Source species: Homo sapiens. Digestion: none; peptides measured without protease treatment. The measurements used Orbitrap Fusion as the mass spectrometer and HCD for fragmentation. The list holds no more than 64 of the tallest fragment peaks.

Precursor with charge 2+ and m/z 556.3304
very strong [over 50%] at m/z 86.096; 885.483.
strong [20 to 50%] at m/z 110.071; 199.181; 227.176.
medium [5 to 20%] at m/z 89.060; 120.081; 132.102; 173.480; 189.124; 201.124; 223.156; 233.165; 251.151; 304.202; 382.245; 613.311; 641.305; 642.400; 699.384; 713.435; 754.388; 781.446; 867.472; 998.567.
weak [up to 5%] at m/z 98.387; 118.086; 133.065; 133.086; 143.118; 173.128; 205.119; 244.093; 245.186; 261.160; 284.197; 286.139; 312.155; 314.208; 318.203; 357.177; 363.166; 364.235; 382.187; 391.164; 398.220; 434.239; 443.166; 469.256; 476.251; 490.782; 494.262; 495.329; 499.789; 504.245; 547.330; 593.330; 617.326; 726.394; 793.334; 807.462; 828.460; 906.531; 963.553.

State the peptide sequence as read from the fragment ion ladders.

Precursor at m/z 556.3304 and 2+, hence neutral mass 1110.646 Da.

Start at 19.018 (water plus a proton) and follow the y series from the C-terminus:
y1 132.102: +113.084 = L/I
y2 245.186: +113.084 = L/I
y3 382.245: +137.059 = H
y4 495.329: +113.084 = L/I
y5 642.400: +147.071 = F
y6 713.435: +71.035 = A
y7 828.460: +115.025 = D
y8 885.483: +57.023 = G
y9 998.567: +113.084 = L/I
Step from the final y ion to the whole peptide (MH+): 113.09 = L/I

b series, reading in from the N-terminus, initial value a proton (1.007):
b2 227.176: +226.169 = possibly L/I + L/I
b3 284.197: +57.021 = G
b? 617.326: +333.129 = a gap that fits F + W, or M(+15.99) + W (order open)
b? 867.472: +250.146 = a gap that fits H + L/I (order open)
Whole peptide (MH+, less water) minus the last b ion: 226.17 = possibly L/I + L/I

The assignment is LLGDAFLHLI, and calculation gives its mass as 1110.644 Da. The masses do not tell L from I, so that choice is not read from the ladders.

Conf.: secure, 99%
Fragment assignments: 132.102 y1, 245.186 y2, 382.245 y3, 495.329 y4, 642.400 y5, 713.435 y6, 828.460 y7, 885.483 y8, 998.567 y9, 499.789 y9 2+, 227.176 b2, 284.197 b3, 617.326 b6, 867.472 b8, 434.239 b8 2+, 490.782 b9 2+, 364.235 y3-H2O, 199.181 a2, 223.156 int LH-CO, 233.165 int FL-CO, 244.093 int GDA, 251.151 int LH, 261.160 int FL, 286.139 int LGD, 357.177 int LGDA, 391.164 int GDAF, 398.220 int FLH, 469.256 int AFLH, 86.096 immonium L/I, 110.071 immonium H, 120.081 immonium F